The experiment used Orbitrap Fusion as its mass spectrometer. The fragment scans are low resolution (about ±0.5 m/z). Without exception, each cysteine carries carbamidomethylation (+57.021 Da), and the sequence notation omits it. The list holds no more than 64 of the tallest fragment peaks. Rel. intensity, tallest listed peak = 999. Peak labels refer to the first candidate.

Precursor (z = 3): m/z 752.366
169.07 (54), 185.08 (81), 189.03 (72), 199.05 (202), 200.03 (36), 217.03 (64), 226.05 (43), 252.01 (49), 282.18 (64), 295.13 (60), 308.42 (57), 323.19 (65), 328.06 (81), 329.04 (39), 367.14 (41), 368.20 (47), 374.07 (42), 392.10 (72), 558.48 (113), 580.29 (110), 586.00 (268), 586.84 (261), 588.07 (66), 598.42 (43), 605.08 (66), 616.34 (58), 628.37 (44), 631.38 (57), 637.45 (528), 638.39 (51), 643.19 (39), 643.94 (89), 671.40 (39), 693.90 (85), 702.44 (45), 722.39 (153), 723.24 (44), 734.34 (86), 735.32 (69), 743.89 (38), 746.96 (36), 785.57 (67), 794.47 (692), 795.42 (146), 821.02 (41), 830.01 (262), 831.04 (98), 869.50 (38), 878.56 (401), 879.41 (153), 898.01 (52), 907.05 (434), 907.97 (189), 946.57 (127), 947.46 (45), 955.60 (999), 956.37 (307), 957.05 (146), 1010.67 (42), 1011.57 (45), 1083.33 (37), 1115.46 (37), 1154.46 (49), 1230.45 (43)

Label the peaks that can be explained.
y1	185.08
a2	189.03
b2-H2O	199.05
b2	217.03
y2	282.18
b3-H2O	328.06
y10^2+	558.48
y18^3+	586.00
y5-H2O	598.42
y5	616.34
y20^3+	637.45
y13^2+	693.90
y14^2+	722.39
y16^2+	794.47
y17^2+	830.01
y18^2+	878.56
y19^2+	907.05
y20-H2O^2+	946.57
y20^2+	955.60
b12	1083.33
y10	1115.46

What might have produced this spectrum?
DTEPGPASGGTLGPSGEEAPR(+10)PR(+10), 99%

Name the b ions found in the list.
b2 and b12.

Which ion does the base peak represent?
mz=955.60; ion=y20^2+; description=the last 20 residues (PGPASGGTLGPSGEEAPRPR), charge 2+

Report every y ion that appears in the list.
y1, y2, y5, y10, y13, y14, y16, y17, y18, y19 and y20.